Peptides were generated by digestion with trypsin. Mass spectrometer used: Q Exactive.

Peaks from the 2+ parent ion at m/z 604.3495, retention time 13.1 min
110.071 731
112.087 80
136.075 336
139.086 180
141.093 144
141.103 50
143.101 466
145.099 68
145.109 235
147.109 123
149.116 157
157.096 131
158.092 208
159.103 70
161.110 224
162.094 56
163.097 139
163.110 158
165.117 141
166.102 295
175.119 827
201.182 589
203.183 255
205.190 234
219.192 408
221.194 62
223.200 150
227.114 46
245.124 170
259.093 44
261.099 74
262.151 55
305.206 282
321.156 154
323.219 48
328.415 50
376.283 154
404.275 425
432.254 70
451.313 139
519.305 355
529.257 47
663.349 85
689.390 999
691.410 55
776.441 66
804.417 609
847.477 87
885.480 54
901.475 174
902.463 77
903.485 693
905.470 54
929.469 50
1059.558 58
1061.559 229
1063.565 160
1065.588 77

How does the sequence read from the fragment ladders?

Neutral precursor mass: 1206.684 Da, from m/z 604.3495 at charge 2+.

In the y series, reading runs from the C-terminus and begins at water plus a proton (19.018):
y1 175.119: +156.101 = R
y2 262.151: +87.032 = S
y4 432.254: +170.103 = a gap (could be A + V, or G + L/I, in either order)
y ion 689.390: +257.136 = a gap (could be A + W, or R + T, in either order)
y ion 804.417: +115.027 = perhaps D
Going from the last y ion to the whole peptide (MH+): 403.27 = V with the terminal +304.21

b series from the N-terminal end, starting value H+ (1.007):
b1 404.275: +403.268 = V with the terminal +304.21
b2 519.305: +115.030 = perhaps D
b ion 776.441: +257.136 = a gap (could be A + W, or R + T, in either order)
b ion 847.477: +71.036 = A
Last b -> MH+ - H2O (whole peptide): 342.20 = a stretch of undetermined residues

Across the two ladders, b 847.477 to the complement of y 262.151: 99.07 = V

These singly charged ions give only part of the sequence: [iTRAQ8plex]-V<115.030><257.136>AVSR.

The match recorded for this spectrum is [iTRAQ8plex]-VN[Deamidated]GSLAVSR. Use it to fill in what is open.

N[Deamidated] accounts for the 115.030 gap (calc. 115.027).
GSL accounts for the 257.136 gap (calc. 257.138).
Calculated mass 1206.688 Da; observed 1206.684 Da.

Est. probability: 0.99
Fragment ions: y1 (175.119); y2 (262.151); y4 (432.254); y7 (689.390); y8 (804.417); b1 (404.275); b2 (519.305); b5 (776.441); b6 (847.477); y1-NH3 (158.092); y2-NH3 (245.124); a1 (376.283); imm R-NH3 (112.087)